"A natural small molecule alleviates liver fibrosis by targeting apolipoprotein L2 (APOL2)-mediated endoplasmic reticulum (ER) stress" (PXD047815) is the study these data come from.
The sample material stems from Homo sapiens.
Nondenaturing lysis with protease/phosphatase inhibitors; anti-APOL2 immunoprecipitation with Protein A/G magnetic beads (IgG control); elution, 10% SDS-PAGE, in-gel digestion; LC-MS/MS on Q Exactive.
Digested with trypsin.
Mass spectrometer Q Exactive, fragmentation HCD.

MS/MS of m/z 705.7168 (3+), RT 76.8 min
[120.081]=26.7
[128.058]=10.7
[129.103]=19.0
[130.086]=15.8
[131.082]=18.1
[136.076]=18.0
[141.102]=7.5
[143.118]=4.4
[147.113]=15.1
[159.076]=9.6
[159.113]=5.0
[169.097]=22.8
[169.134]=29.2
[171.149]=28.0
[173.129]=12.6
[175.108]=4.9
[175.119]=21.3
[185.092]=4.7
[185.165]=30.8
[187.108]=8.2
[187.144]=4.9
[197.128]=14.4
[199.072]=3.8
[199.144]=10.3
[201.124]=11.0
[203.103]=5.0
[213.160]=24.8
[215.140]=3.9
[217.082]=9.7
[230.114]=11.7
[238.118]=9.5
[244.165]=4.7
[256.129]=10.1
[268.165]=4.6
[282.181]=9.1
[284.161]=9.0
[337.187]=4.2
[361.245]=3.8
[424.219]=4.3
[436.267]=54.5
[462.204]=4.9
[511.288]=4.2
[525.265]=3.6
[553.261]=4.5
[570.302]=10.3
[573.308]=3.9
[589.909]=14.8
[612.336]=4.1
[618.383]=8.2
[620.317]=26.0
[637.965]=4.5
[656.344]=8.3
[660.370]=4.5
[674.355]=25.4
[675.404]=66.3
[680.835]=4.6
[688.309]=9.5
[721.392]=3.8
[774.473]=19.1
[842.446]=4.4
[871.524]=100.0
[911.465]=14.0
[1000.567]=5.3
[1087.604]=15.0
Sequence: IVMTQTPASVSEPVGGTVTIK [secure]
Molecular formula: C92H159N23O31S | Precursor mass error: -0.3 ppm | Explained intensity: 71% | Bond coverage: 12 of 20 | Neutral mass: 2114.129 Da | Order not shown by the fragments: I1-V2, M3-Q5, P7-A8, S9-V10, G16-V18, T19-I20
Peaks accounted for: 129.10 [y1-H2O], 130.09 [y1-NH3], 131.08 [internal AS-CO], 141.10 [internal PA-CO], 147.11 [y1], 159.08 [internal AS], 159.11 [internal SV-CO], 169.10 [internal PA], 169.13 [internal PV-CO], 173.13 [internal TV-CO], 185.17 [a2], 187.11 [internal SV], 187.14 [internal TI-CO], 197.13 [internal PV], 199.07 [internal SE-H2O], 201.12 [internal TV], 213.16 [b2], 215.14 [internal TI], 217.08 [internal SE], 230.11 [internal TQ], 238.12 [internal PAS-H2O], 256.13 [internal PAS], 361.25 [y3], 436.27 [y9²⁺], 462.20 [internal MTQT], 511.29 [internal PVGGTV], 573.31 [b5], 618.38 [y6], 656.34 [b6-H2O], 674.36 [b6], 675.40 [y7], 774.47 [y8], 842.45 [b8], 871.52 [y9], 911.47 [b9-H2O], 1000.57 [y10], 1087.60 [y11]